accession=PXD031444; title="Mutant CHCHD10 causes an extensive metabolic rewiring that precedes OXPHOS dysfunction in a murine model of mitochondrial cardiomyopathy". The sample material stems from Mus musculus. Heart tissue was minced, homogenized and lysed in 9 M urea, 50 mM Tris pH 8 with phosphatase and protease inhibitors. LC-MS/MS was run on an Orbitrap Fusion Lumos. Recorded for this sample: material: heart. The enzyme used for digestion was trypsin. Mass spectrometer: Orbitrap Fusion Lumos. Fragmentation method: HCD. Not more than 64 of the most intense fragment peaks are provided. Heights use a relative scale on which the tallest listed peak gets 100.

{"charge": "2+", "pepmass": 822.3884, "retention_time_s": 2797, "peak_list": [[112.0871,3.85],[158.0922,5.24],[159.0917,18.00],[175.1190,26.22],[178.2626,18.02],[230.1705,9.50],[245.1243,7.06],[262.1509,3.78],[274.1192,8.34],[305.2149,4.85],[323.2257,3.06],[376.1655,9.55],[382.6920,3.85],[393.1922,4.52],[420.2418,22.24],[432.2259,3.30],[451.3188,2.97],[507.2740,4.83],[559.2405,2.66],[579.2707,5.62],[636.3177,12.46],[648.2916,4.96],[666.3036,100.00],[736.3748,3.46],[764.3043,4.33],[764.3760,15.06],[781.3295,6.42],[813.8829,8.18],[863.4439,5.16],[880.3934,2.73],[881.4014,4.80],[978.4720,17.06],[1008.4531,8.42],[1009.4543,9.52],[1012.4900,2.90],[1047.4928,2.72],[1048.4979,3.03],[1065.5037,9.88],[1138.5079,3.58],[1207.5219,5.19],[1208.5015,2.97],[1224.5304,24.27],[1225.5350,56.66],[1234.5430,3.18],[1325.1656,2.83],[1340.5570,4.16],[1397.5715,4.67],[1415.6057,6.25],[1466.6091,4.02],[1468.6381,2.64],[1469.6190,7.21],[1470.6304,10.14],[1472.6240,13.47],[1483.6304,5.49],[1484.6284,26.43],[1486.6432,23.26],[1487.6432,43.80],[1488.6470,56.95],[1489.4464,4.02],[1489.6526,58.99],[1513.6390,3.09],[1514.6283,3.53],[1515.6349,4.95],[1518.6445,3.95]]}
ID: [TMTpro]-DSEQVDSWMSR
Reliability: 0.99
Mods: a TMTpro tag on the N-terminus; Molecular formula: C62[13C]7H107N17[15N]2O25S; Monoisotopic mass: 1642.7582 Da; Mass error: +2.5 ppm; Matched intensity: 45%; Protein match: Spectrin alpha chain, erythrocytic 1 (Spta1, P08032); Taxon: Mus musculus
Peak annotations: [(175.1190, "y1"), (262.1509, "y2"), (393.1922, "y3"), (579.2707, "y4"), (666.3036, "y5"), (781.3295, "y6"), (880.3934, "y7"), (1008.4531, "y8"), (1224.5304, "y10"), (420.2418, "b1"), (507.2740, "b2"), (636.3177, "b3"), (764.3760, "b4"), (863.4439, "b5"), (978.4720, "b6"), (1065.5037, "b7"), (158.0922, "y1-NH3"), (245.1243, "y2-NH3"), (376.1655, "y3-NH3"), (648.2916, "y5-H2O"), (764.3043, "y6-NH3"), (1047.4928, "b7-H2O"), (274.1192, "SW internal"), (112.0871, "imm R-NH3"), (159.0917, "imm W"), (305.2149, "tag ion"), (1009.4543, "y8 isotope"), (1048.4979, "b7-H2O isotope")]